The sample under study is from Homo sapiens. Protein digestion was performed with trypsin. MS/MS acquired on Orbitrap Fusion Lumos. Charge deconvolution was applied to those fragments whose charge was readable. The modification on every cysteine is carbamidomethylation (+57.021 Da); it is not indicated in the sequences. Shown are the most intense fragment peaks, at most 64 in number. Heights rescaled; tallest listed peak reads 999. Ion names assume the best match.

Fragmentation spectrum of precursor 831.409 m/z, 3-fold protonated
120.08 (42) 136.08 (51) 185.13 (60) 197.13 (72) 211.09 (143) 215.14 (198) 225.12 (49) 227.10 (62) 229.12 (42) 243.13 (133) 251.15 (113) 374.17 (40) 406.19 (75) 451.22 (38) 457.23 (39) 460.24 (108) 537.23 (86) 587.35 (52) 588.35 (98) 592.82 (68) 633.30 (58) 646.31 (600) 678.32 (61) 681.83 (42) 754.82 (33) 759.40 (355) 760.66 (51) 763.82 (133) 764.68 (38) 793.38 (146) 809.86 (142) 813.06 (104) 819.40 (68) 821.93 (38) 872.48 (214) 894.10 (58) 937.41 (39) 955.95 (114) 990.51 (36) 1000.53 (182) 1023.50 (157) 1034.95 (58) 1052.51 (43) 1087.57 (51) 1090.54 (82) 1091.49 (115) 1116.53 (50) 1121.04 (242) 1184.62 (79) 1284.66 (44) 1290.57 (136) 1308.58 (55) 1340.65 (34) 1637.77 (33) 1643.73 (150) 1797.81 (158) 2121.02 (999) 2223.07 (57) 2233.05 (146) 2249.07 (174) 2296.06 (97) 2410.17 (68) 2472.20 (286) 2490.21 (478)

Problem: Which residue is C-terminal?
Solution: Arginine, R.

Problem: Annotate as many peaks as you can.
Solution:
m/z 185.13: y_1+
m/z 215.14: a_2+
m/z 225.12: b_2-H2O+
m/z 227.10: internal-EP
m/z 243.13: b_2+
m/z 451.22: b_4-H2O+
m/z 460.24: y_4+
m/z 592.82: y_10++
m/z 646.31: y_5+
m/z 759.40: y_6+
m/z 819.40: y_14++
m/z 872.48: y_7+
m/z 955.95: y_16++
m/z 1000.53: y_8+
m/z 1052.51: y_18-NH3++
m/z 1087.57: y_9+
m/z 1116.53: y_19-H2O++
m/z 1184.62: y_10+
m/z 1290.57: b_11-H2O+
m/z 1308.58: b_11+
m/z 1637.77: y_14+
m/z 1797.81: y_15+
m/z 2121.02: y_18+
m/z 2233.05: y_19-NH3+

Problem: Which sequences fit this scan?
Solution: ELEPLLCHSDNPSQLIWTSSR(+10)
P(correct): 99%

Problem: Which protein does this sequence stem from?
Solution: 3-keto-steroid reductase/17-beta-hydroxysteroid dehydrogenase 7 (HSD17B7, P56937), residues 152 to 172.

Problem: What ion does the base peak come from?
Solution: m/z 2121.02 = y_18+; the last 18 residues (PLLCHSDNPSQLIWTSSR), charge 1+.